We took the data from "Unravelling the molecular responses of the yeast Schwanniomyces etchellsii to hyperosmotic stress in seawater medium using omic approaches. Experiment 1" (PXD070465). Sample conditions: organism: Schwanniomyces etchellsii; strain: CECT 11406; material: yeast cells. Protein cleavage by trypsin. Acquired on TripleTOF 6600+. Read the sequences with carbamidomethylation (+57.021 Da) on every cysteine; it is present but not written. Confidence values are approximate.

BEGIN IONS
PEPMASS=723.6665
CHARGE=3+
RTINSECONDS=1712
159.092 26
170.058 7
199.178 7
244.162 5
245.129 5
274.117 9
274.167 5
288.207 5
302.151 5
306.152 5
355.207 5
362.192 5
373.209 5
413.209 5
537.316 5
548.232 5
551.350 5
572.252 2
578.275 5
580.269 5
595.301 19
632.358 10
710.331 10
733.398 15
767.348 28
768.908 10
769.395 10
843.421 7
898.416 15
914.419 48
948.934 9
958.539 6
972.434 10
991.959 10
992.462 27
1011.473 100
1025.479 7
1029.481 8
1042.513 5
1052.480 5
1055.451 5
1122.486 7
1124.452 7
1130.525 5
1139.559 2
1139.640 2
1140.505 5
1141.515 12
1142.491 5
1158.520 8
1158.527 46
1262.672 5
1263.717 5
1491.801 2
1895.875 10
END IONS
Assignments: 288.207: y2 +IR | 595.301: y4 +FC | 710.331: y5 +D | 767.348: y6 +G | 914.419: y7 +F | 1011.473: y8 +P | 1140.505: y9 +E | 1895.875: y15 | 991.959: y16++ +S | 274.117: b2 +WS | 1029.481: b8 | 1158.520: b9 +E | 578.275: y4-NH3 | 1122.486: y9-H2O | 898.416: b7-NH3 | 1130.525: a9 | 245.129: internal-PF | 302.151: internal-PFG | 159.092: imm(W)
Proposed peptide: WSLERNENEPFGDFCIR [0.99]
Modifications: only the fixed ones | Explained intensity: 54% | Precursor neutral mass: 2167.978 Da | Order not fixed by the main ion series: L3-N8, F14-C15, I16-R17